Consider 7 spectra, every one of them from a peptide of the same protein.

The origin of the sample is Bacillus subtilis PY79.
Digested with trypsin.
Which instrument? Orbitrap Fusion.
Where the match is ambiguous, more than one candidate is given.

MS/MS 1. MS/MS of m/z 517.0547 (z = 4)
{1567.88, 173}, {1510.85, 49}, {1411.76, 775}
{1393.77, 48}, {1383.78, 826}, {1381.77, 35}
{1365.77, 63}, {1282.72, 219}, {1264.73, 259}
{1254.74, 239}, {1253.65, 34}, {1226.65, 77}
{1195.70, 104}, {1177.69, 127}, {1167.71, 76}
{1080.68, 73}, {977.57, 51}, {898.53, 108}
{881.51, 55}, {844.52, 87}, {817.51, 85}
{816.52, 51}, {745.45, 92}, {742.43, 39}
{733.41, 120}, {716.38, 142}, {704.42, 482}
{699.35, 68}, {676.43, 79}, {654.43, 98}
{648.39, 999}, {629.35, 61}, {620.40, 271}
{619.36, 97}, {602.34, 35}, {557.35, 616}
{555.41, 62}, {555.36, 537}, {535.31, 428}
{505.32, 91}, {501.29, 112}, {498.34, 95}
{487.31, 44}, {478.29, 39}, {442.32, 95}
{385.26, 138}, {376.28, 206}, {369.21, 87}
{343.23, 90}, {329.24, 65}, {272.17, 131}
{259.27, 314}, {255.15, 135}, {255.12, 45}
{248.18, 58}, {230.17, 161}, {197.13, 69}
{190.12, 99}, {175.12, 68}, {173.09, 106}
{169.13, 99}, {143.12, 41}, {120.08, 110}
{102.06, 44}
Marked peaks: 555.36 -> y5 | 1264.73 -> b10-H2O | 230.17 -> whole tag | 385.26 -> y3 | 255.15 -> y2-NH3 | 272.17 -> y2 | 1177.69 -> b9-H2O | 501.29 -> b3 | 898.53 -> b6 | 1195.70 -> b9 | 654.43 -> y6 | 498.34 -> y4 | 1167.71 -> a9 | 175.12 -> y1 | 629.35 -> b4 | 881.51 -> b6-NH3 | 977.57 -> b7-H2O | 1510.85 -> b12 | 1393.77 -> b11-H2O | 102.06 -> immonium E | 742.43 -> b5
Peptide candidates:
1. [TMT6plex]-GVDQIRPLSSEVGLLPR (prob. 99%)

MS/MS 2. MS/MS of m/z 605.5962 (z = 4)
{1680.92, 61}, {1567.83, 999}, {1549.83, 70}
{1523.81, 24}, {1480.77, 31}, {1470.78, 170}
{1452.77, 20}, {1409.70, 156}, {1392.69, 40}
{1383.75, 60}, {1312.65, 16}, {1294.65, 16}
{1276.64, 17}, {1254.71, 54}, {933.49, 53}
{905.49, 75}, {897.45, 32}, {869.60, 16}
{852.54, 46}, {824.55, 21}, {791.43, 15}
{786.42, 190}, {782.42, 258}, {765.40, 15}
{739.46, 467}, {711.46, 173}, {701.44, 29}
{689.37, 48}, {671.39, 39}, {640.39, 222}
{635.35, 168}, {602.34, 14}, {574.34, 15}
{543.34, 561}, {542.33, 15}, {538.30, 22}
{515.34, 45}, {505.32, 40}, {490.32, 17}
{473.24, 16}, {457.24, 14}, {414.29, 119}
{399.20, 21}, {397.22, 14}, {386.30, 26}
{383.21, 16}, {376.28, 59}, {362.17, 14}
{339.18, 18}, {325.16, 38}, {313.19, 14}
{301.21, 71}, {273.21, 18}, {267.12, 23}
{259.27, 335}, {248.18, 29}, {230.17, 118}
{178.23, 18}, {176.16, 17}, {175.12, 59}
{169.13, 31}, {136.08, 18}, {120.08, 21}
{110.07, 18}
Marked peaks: 1567.83 -> y11 | 543.34 -> b3 | 739.46 -> b5 | 782.42 -> y6 | 640.39 -> b4 | 786.42 -> int(PSEK[TMT6plex]D) | 711.46 -> a5 | 1470.78 -> y10 | 635.35 -> y5 | 414.29 -> b2 | 230.17 -> whole tag | 301.21 -> b1 | 1549.83 -> y11-H2O | 1680.92 -> y12 | 1383.75 -> y9 | 175.12 -> y1 | 1254.71 -> y8 | 933.49 -> int(PSEK[TMT6plex]DF) | 689.37 -> int(SEK[TMT6plex]D) | 852.54 -> b6 | 515.34 -> a3 | 671.39 -> int(PSEK[TMT6plex]) | 897.45 -> y7 | 386.30 -> a2 | 538.30 -> y4 | 120.08 -> immonium F | 824.55 -> a6 | 1452.77 -> y10-H2O | 273.21 -> a1 | 136.08 -> immonium Y | 383.21 -> y6-NH3^2 | 574.34 -> int(SEK[TMT6plex]) | 765.40 -> y6-NH3 | 362.17 -> int(PYT) | 602.34 -> int(EK[TMT6plex]D)
Peptide candidates:
1. [TMT6plex]-ALEPVIPSEK[TMT6plex]DFPYTVR (prob. 99%)

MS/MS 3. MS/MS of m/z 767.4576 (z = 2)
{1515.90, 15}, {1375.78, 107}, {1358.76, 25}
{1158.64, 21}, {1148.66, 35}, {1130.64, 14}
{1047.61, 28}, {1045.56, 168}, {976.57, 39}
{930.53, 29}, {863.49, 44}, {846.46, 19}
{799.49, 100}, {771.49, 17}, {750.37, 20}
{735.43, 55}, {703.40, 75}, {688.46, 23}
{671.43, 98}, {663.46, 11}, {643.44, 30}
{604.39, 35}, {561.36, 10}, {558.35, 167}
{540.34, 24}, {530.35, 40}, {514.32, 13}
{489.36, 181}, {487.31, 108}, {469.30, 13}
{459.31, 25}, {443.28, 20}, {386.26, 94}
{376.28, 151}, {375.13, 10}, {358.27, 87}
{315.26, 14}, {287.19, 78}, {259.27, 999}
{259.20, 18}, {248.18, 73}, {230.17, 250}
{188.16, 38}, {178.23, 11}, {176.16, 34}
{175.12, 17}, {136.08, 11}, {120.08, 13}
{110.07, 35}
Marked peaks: 230.17 -> whole tag | 489.36 -> y2 | 1045.56 -> b8 | 558.35 -> b4 | 376.28 -> y1 | 487.31 -> b3 | 799.49 -> b6 | 671.43 -> b5 | 386.26 -> b2 | 358.27 -> a2 | 287.19 -> b1 | 735.43 -> y4 | 863.49 -> y5 | 530.35 -> a4 | 976.57 -> y6 | 1148.66 -> y8 | 604.39 -> y3 | 643.44 -> a5 | 930.53 -> b7 | 1047.61 -> y7 | 459.31 -> a3 | 540.34 -> b4-H2O | 1158.64 -> b9 | 846.46 -> y5-NH3 | 259.20 -> a1 | 771.49 -> a6 | 1130.64 -> y8-H2O | 469.30 -> b3-H2O | 375.13 -> int(QMD)
Peptide candidates:
1. [TMT6plex]-GVTALQMDIK[TMT6plex] (prob. 99%)

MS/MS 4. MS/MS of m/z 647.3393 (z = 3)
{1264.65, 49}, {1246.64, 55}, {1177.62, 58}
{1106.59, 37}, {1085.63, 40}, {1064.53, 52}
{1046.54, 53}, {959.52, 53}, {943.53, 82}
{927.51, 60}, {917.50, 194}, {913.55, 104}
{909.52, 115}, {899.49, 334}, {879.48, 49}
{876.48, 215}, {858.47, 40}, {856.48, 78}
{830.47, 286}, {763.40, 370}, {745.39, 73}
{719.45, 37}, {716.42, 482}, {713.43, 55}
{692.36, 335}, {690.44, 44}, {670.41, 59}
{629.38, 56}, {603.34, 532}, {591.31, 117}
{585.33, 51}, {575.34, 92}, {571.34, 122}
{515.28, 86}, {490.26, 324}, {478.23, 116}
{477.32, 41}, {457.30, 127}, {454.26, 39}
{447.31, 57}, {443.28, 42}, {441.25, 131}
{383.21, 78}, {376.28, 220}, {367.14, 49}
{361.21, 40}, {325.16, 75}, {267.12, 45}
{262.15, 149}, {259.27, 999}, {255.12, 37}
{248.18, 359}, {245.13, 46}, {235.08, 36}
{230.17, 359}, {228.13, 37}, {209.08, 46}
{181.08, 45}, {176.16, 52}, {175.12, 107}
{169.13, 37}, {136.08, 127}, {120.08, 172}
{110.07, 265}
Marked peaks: 603.34 -> b3 | 716.42 -> b4 | 763.40 -> y7 | 230.17 -> whole tag | 692.36 -> y6 | 899.49 -> b6-H2O | 490.26 -> b2 | 830.47 -> b5 | 876.48 -> y8 | 917.50 -> b6 | 262.15 -> y2 | 591.31 -> y5 | 478.23 -> y4 | 175.12 -> y1 | 575.34 -> a3 | 745.39 -> y7-H2O | 1177.62 -> b8 | 959.52 -> y9-CH4SO | 1064.53 -> b7 | 585.33 -> b3-H2O | 245.13 -> y2-NH3 | 361.21 -> b1 | 858.47 -> y8-H2O | 228.13 -> int(LN) | 235.08 -> int(SM[Oxidation])
Peptide candidates:
1. [TMT6plex]-MEILNSM[Oxidation]LATLSESR (prob. 99%)

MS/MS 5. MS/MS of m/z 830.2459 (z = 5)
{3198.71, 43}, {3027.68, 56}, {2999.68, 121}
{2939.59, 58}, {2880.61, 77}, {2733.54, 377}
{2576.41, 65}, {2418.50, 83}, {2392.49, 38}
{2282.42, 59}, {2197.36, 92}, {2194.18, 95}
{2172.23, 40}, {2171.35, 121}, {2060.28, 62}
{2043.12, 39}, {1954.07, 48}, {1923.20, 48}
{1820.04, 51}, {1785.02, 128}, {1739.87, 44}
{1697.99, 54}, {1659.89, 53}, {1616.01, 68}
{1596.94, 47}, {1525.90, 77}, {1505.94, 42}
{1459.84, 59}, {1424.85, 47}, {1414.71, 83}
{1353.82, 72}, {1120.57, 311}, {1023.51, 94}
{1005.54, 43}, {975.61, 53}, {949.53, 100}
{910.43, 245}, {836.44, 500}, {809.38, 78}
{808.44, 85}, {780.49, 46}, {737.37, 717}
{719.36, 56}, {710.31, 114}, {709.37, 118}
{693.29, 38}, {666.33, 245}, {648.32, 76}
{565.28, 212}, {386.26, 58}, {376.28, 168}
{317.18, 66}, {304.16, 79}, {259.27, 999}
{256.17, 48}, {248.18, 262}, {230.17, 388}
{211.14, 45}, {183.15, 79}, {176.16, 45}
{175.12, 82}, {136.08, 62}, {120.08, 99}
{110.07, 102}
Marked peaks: 737.37 -> b5 | 836.44 -> b6 | 230.17 -> whole tag | 2733.54 -> b20 | 1120.57 -> y9 | 910.43 -> y7 | 666.33 -> b4 | 565.28 -> b3 | 2999.68 -> a22 | 709.37 -> a5 | 710.31 -> y5 | 949.53 -> b7 | 120.08 -> immonium F | 2194.18 -> y16 | 1023.51 -> y8 | 808.44 -> a6 | 1414.71 -> y11 | 175.12 -> y1 | 183.15 -> int(PL-CO) | 304.16 -> y2 | 809.38 -> y6 | 2880.61 -> b21 | 648.32 -> b4-H2O | 136.08 -> immonium Y | 2939.59 -> y21 | 3027.68 -> b22 | 719.36 -> b5-H2O | 1954.07 -> b15 | 780.49 -> int(PK[TMT6plex]PLD) | 211.14 -> int(PL) | 1739.87 -> y14 | 3198.71 -> y24 | 693.29 -> y5-NH3
Peptide candidates:
1. [TMT6plex]-YGDTAVLSTATASK[TMT6plex]EPK[TMT6plex]PLDFFPLTVNYEER (prob. 99%)

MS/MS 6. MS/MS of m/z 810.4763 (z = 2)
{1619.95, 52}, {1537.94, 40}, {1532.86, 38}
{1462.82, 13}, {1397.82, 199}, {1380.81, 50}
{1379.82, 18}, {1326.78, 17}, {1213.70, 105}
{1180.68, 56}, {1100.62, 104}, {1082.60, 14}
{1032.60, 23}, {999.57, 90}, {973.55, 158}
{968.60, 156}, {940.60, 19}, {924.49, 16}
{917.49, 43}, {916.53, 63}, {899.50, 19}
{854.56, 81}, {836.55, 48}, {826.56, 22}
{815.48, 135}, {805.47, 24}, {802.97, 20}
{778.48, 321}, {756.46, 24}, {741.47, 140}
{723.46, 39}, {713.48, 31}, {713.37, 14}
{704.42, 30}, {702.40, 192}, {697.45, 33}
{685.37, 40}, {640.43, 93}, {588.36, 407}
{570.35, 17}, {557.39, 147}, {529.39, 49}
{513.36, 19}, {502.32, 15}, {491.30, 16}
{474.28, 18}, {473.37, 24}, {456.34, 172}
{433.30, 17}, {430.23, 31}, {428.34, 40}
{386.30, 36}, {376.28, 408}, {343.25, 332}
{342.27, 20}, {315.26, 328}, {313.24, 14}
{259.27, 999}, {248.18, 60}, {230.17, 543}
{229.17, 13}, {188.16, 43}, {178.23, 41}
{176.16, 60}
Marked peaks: 230.17 -> whole tag | 376.28 -> y1 | 588.36 -> y3 | 343.25 -> b1 | 315.26 -> a1 | 778.48 -> parent-CH4SO^2 | 702.40 -> y4 | 456.34 -> b2 | 968.60 -> b7-CH4SO | 557.39 -> b3 | 741.47 -> b5-CH4SO | 815.48 -> y5 | 1213.70 -> y9-CH4SO | 1100.62 -> y8-CH4SO | 640.43 -> b4-CH4SO | 999.57 -> y7-CH4SO | 854.56 -> b6-CH4SO | 916.53 -> y6 | 1180.68 -> b9-CH4SO | 1619.95 -> parent | 529.39 -> a3 | 428.34 -> a2 | 685.37 -> y4-NH3 | 704.42 -> b4 | 805.47 -> b5 | 1032.60 -> b7 | 899.50 -> y6-NH3 | 474.28 -> y2-NH3 | 570.35 -> y3-H2O | 491.30 -> y2
Peptide candidates:
1. [TMT6plex]-ILTM[Oxidation]TINPDK[TMT6plex] (prob. 99%)

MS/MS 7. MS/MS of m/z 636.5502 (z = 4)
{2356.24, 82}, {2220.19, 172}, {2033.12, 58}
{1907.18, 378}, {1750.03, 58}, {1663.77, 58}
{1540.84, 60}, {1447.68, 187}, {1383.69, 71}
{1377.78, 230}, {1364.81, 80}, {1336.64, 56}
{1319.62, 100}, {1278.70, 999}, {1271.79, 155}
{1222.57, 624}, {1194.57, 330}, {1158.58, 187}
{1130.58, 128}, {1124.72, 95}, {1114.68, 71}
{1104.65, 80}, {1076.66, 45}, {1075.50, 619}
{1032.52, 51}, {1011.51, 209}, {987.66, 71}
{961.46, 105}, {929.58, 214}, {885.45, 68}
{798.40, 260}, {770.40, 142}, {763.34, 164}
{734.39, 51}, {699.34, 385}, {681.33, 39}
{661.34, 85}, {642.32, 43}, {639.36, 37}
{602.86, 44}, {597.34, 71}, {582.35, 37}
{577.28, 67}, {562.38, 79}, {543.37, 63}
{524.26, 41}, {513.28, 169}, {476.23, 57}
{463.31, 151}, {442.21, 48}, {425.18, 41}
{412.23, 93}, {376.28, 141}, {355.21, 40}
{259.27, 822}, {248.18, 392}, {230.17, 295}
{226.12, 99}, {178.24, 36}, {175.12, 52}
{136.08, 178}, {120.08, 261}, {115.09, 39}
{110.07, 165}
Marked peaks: 1222.57 -> b7 | 1075.50 -> b6 | 699.34 -> y7-CH4SO | 1194.57 -> a7 | 230.17 -> whole tag | 120.08 -> immonium F | 1011.51 -> b6-CH4SO | 1158.58 -> b7-CH4SO | 1447.68 -> b9 | 136.08 -> immonium Y | 513.28 -> y5-CH4SO | 110.07 -> immonium H | 763.34 -> y7 | 961.46 -> b5 | 1319.62 -> b8 | 412.23 -> y4-CH4SO | 661.34 -> b3 | 597.34 -> b3-CH4SO | 1383.69 -> b9-CH4SO | 885.45 -> y9-CH4SO | 577.28 -> y5 | 1663.77 -> b11-H2O | 476.23 -> y4 | 175.12 -> y1 | 734.39 -> b4-CH4SO | 1032.52 -> y10-CH4SO | 642.32 -> y6-CH4SO | 425.18 -> int(YNF) | 355.21 -> y3-CH4SO
Peptide candidates:
1. [TMT6plex]-FM[Oxidation]HHYNFPQFSVGETGPM[Oxidation]R (prob. 99%)

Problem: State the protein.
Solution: Polyribonucleotide nucleotidyltransferase (pnp, P50849).

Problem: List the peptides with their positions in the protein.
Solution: YGDTAVLSTATASKEPKPLDFFPLTVNYEER (36-66), GVDQIRPLSSEVGLLPR (321-337), FMHHYNFPQFSVGETGPMR (377-395), ALEPVIPSEKDFPYTVR (411-427), GVTALQMDIK (502-511), MEILNSMLATLSESR (532-546), ILTMTINPDK (556-565).

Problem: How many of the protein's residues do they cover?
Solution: Covered: 119 of 705 residues = 17%.